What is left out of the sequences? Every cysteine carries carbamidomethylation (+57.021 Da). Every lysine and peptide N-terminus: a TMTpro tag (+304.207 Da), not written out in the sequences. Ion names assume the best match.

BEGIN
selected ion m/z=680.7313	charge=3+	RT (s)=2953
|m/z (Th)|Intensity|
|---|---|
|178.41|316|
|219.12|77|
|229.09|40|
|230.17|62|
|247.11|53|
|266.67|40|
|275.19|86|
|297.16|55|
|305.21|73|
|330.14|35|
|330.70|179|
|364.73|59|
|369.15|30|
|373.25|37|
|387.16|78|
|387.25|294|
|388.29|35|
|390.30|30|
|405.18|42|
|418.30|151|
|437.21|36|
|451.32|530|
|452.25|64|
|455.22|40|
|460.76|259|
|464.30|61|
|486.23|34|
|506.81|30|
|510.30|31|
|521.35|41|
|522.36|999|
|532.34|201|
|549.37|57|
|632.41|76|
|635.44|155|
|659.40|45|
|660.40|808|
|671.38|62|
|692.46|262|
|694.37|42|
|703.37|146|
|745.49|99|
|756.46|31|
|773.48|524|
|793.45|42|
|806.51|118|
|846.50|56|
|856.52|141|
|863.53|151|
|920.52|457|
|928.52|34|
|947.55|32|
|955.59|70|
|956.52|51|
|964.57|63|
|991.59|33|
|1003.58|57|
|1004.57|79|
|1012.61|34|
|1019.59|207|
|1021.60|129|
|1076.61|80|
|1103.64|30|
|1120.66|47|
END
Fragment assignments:
451.32 → y1 +K
522.36 → y2 +A
635.44 → y3 +L
692.46 → y4 +G
806.51 → y5 +N
863.53 → y6 +G
964.57 → y7 +T
1021.60 → y8 +G
1120.66 → y9 +V
418.30 → b1 +L
532.34 → b2 +N
660.40 → b3 +Q
773.48 → b4 +I
920.52 → b5 +M[Oxidation]
1019.59 → b6 +V
1076.61 → b7 +G
846.50 → y6-17
947.55 → y7-17
1003.58 → y8-18
1004.57 → y8-17
1103.64 → y9-17
756.46 → b4-17
856.52 → b5-64
955.59 → b6-64
1012.61 → b7-64
390.30 → a1
632.41 → a3
745.49 → a4
991.59 → a6
659.40 → p-64^3
219.12 → int(M[Oxidation]V-28)
229.09 → int(GNG)
247.11 → int(M[Oxidation]V)
330.14 → int(GTGN)
405.18 → int(M[Oxidation]VGT)
305.21 → cleaved tag
ID: LNQIM[Oxidation]VGTGNGLAK (prob. 0.99)
Chemical formula: C76[13C]14H156N20[15N]4O26S
Precursor error: +1.3 ppm
Explained intensity: 72%
Bonds covered: 13 of 13
From protein: WD repeat-containing protein 70 (WDR70, Q9NW82)
Protein positions: 483-496
Species: Homo sapiens
Stretches of unproven order: none

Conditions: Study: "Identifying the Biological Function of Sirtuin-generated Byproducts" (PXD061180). Source species: Homo sapiens. Sample conditions: strain: HCT116; material: cell lysate; extract: soluble fraction after 48-58 °C heat gradient; multiplexed treatments: water control, O-acetyl-ADP-ribose, ADP-ribose, nicotinamide, NAD, AMP (1 mM each). The proteins had been digested by trypsin. Tandem mass spectra were obtained on Orbitrap Fusion Lumos by means of HCD fragmentation.